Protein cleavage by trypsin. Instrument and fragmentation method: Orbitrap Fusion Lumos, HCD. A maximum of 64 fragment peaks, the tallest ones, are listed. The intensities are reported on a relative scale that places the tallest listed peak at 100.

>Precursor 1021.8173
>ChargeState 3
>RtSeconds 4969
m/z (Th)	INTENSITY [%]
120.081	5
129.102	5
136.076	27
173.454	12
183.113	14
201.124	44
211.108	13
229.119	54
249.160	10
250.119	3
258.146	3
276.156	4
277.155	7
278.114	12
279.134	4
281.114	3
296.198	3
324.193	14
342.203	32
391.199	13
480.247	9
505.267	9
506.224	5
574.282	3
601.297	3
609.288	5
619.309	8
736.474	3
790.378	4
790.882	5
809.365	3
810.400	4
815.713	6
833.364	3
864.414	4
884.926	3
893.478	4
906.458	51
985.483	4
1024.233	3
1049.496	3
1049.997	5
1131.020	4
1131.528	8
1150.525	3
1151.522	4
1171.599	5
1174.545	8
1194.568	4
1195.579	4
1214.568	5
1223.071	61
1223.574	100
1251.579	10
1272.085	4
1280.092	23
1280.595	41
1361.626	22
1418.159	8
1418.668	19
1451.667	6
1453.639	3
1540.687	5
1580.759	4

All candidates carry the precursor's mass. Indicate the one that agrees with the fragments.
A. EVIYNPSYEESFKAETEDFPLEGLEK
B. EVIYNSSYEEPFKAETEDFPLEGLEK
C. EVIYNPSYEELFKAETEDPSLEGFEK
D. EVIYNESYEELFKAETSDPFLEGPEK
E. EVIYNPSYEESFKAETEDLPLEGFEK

Answer: C, EVIYNPSYEELFKAETEDPSLEGFEK. Tally of matched b and y ions: 12 for A, 9 for B, 19 for C, 9 for D and 14 for E.

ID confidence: high, 99%
Assignments:
1223.574	y21²⁺ M+1
1223.071	y21²⁺
229.119	b2
906.458	y8
201.124	a2
1280.595	y22²⁺ M+1
342.203	b3
136.076	imm. Y
1280.092	y22²⁺
1361.626	y23²⁺
1418.668	y24²⁺ M+1
324.193	b3-H2O
211.108	b2-H2O
391.199	IYN internal
278.114	YN internal
249.160	IY-CO internal
1251.579	y11
505.267	b4
480.247	y4
619.309	b5
1418.159	y24²⁺
1174.545	y20²⁺
1131.528	y19²⁺ M+1
277.155	IY internal
1451.667	y13
129.102	y1-H2O
1214.568	y21-NH3²⁺
120.081	imm. F
1049.997	y18²⁺ M+1
790.882	y14²⁺ M+1
609.288	y5
276.156	y2
790.378	y14²⁺
1131.020	y19²⁺
1151.522	y10 M+1
1049.496	y18²⁺
1150.525	y10
601.297	b5-H2O
250.119	YN-CO internal
258.146	y2-H2O